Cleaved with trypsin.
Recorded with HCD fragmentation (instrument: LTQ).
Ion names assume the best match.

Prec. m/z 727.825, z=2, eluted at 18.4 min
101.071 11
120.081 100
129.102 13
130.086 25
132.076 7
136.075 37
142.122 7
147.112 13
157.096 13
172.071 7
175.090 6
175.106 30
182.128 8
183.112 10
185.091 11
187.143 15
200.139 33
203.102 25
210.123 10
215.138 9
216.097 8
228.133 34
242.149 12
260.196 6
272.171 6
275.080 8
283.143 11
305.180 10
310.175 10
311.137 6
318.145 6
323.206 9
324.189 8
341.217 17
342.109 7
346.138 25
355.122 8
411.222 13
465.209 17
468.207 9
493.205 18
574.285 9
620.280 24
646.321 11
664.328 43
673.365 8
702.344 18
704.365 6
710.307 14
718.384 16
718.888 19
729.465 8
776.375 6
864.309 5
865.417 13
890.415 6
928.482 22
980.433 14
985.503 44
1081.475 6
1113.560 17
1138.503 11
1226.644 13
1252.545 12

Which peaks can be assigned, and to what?
147.11 y1; 310.18 y2; 411.22 y3; 574.29 y4; 702.34 y6; 980.43 y8; 1081.48 y9; 1138.50 y10; 1252.55 y11; 203.10 b2; 129.10 y1-H2O; 130.09 y1-NH3; 185.09 b2-H2O; 175.11 a2; 136.08 Imm-Y

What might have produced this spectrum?
TTNGTDYGAYTYK (99%)

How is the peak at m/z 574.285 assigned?
At m/z 574.285 the ion is y4, which denotes the last 4 residues (YTYK), charge 1+.

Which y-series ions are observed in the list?
y1, y2, y3, y4, y6, y8, y9, y10 and y11.

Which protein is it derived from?
GDP-mannose 3,5-epimerase (At5g28840, Q93VR3), residues 3 to 15.